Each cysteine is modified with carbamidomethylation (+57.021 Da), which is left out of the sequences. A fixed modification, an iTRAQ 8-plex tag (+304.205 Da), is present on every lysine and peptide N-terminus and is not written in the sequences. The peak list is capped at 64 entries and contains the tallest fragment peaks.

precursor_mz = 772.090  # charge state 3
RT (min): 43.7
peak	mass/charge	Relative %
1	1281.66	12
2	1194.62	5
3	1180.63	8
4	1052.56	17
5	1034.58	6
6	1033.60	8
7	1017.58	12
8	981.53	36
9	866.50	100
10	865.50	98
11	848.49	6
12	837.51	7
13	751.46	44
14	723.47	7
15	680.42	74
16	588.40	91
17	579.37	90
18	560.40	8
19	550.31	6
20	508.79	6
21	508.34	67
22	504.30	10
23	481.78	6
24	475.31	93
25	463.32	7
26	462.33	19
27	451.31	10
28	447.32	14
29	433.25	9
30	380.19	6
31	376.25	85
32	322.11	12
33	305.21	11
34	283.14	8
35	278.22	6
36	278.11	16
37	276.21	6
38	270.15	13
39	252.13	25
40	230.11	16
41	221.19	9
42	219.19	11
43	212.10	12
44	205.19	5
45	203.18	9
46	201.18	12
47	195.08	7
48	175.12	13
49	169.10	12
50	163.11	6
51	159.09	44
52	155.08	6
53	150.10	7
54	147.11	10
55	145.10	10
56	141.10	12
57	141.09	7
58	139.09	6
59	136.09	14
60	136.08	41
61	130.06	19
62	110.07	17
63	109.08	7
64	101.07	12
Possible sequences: no peptide assigned
Measured neutral mass: 2313.248 Da

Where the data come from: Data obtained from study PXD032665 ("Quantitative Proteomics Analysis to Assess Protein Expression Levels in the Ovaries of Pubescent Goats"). Derived from Capra hircus. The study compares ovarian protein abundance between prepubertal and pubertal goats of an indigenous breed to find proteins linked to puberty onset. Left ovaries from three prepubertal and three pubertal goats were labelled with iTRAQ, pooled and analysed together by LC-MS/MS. Recorded for this sample: strain: Anhui white goat; material: ovary; itraq mix: prepubertal and pubertal ovaries. Protein cleavage by trypsin. For these measurements the instrument was Q Exactive HF.